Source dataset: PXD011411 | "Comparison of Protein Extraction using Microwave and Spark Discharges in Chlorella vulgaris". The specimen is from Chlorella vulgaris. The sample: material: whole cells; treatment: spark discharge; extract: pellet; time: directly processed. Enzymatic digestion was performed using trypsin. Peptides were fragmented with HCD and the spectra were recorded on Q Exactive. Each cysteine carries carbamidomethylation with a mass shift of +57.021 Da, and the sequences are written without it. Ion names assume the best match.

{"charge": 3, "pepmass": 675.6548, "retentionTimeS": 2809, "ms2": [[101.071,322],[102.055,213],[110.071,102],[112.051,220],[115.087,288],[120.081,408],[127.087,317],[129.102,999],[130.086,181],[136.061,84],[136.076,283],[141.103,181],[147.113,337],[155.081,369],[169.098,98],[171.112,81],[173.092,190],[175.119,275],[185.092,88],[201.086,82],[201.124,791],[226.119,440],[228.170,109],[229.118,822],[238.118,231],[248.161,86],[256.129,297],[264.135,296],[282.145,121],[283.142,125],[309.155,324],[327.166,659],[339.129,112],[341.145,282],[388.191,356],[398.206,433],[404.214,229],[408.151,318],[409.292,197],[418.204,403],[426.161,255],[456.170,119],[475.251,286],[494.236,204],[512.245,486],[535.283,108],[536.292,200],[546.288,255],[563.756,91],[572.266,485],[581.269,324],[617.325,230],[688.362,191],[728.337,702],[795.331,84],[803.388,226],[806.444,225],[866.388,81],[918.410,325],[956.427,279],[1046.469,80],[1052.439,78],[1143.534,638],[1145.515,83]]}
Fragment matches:
m/z 147.113: y1
m/z 404.214: y4
m/z 475.251: y5
m/z 546.288: y6
m/z 617.325: y7
m/z 688.362: y8
m/z 803.388: y9
m/z 918.410: y10
m/z 1046.469: y11
m/z 1143.534: y12
m/z 572.266: y12++
m/z 155.081: b2
m/z 256.129: b3
m/z 327.166: b4
m/z 398.206: b5
m/z 512.245: b6
m/z 129.102: y1-H2O
m/z 130.086: y1-NH3
m/z 563.756: y12-NH3++
m/z 238.118: b3-H2O
m/z 309.155: b4-H2O
m/z 494.236: b6-H2O
m/z 127.087: a2
m/z 283.142: int(ANP)
m/z 341.145: int(PQD)
m/z 456.170: int(PQDD)
m/z 101.071: immonium Q
m/z 102.055: immonium E
Sequence: [Delta:H(2)C(2)]-AGTAANPTTAPQDDAAAAGAEK [0.90]
Calculated mass: 2023.9447 Da
Bonds covered: 15 of 21
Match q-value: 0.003
Source protein: Uncharacterized protein (D9Q98_008305, A0A9D4TGG3)
Order not shown by the fragments: A1-G2, P7-A10, G19-E21